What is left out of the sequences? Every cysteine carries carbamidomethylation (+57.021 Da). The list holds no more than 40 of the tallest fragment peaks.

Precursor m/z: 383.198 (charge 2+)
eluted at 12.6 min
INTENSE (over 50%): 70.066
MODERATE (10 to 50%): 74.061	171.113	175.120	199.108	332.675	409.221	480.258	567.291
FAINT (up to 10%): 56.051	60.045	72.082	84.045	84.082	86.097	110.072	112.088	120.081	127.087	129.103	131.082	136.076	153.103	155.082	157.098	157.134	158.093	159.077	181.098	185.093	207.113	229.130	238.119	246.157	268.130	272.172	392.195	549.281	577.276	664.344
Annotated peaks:
60.045,imm. S
70.066,imm. P
74.061,a1
112.088,imm. R-NH3
131.082,int. SA-CO
136.076,imm. Y
157.098,int. PS-CO
158.093,y1-NH3
159.077,int. SA
171.113,a2
175.120,y1
181.098,b2-H2O
185.093,int. PS
199.108,b2
229.130,y2-NH3
246.157,y2
268.130,b3-H2O
332.675,y6++
392.195,y3-NH3
409.221,y3
480.258,y4
549.281,y5-H2O
567.291,y5
664.344,y6
Leading candidate: TPSAYAR [firm]
Mods: none; Protein's organism: Gibberella zeae

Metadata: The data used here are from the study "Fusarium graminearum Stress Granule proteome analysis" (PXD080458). Source organism: Fusarium graminearum. Recorded for this sample: extract: stress granule-enriched fraction. enzyme=trypsin. Note that the instrument was Q Exactive.